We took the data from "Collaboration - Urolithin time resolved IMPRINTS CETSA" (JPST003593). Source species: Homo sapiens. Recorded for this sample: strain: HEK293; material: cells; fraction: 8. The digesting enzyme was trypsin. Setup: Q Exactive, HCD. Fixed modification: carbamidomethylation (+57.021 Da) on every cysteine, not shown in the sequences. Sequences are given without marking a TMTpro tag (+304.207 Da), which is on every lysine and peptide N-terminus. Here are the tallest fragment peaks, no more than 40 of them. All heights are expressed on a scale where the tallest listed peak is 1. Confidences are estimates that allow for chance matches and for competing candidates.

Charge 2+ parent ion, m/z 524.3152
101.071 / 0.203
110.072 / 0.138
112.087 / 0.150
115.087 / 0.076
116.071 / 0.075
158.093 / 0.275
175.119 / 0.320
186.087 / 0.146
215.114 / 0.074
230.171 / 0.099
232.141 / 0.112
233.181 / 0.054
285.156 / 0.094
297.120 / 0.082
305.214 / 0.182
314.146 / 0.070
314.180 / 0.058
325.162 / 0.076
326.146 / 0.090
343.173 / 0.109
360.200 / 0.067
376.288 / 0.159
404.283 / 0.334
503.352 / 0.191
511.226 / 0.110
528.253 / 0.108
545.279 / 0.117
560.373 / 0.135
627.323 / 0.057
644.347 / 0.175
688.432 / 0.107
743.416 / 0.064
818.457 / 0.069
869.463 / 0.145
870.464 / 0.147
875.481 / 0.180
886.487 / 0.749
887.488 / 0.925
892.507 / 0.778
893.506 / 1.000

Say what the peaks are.
175.119 -> y1; 232.141 -> y2; 360.200 -> y3; 545.279 -> y5; 644.347 -> y6; 404.283 -> b1; 503.352 -> b2; 560.373 -> b3; 688.432 -> b4; 158.093 -> y1-NH3; 215.114 -> y2-NH3; 343.173 -> y3-NH3; 528.253 -> y5-NH3; 627.323 -> y6-NH3; 376.288 -> a1; 285.156 -> internal-VGQ; 314.146 -> internal-GQQ; 101.071 -> imm(Q); 112.087 -> imm(R-NH3); 305.214 -> intact tag

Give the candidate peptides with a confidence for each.
VVGQQGR
Reliability: 0.99

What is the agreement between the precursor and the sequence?
We calculate m/z 524.3151, so the error is +0.1 ppm.

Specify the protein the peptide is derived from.
Tripeptidyl-peptidase 1 (TPP1, O14773), residues 260 to 266.

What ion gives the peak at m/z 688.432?
The identity of the m/z 688.432 peak is b4: the first 4 residues (VVGQ), charge 1+.